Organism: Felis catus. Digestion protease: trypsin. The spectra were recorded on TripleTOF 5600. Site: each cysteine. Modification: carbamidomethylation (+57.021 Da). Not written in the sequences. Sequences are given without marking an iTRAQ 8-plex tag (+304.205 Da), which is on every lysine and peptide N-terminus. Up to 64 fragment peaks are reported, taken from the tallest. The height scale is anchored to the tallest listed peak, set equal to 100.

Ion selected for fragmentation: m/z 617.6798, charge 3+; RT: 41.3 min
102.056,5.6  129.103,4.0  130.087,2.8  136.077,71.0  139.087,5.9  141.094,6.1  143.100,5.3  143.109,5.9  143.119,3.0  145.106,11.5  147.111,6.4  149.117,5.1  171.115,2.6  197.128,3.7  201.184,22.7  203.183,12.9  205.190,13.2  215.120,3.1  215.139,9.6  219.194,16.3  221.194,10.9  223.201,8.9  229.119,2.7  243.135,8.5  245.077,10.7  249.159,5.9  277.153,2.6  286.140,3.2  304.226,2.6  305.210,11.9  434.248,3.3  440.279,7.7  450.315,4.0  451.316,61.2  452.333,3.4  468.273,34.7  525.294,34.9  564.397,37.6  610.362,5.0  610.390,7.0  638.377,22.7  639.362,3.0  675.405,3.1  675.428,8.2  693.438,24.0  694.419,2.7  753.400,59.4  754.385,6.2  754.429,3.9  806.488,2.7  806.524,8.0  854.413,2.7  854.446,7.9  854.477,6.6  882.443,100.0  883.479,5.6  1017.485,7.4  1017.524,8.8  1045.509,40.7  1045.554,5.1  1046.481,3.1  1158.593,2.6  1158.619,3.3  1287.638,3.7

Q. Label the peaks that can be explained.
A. 451.316 is y1 +K, 564.397 is y2 +L, 693.438 is y3 +E, 806.524 is y4 +L, 468.273 is b1 +Y, 525.294 is b2 +G, 638.377 is b3 +I, 753.400 is b4 +D, 882.443 is b5 +E, 1045.509 is b6 +Y, 1158.593 is b7 +L, 1287.638 is b8 +E, 675.428 is y3-H2O, 440.279 is a1, 610.390 is a3, 854.446 is a5, 229.119 is internal-ID, 245.077 is internal-DE, 249.159 is internal-YL-CO, 277.153 is internal-YL, 286.140 is internal-GID, 136.077 is Imm-Y, 305.210 is whole tag

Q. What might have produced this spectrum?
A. YGIDEYLELK
How sure: 99%
Next best: -

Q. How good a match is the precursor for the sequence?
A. The calculated value is m/z 617.6835, and the resulting error is -6.0 ppm.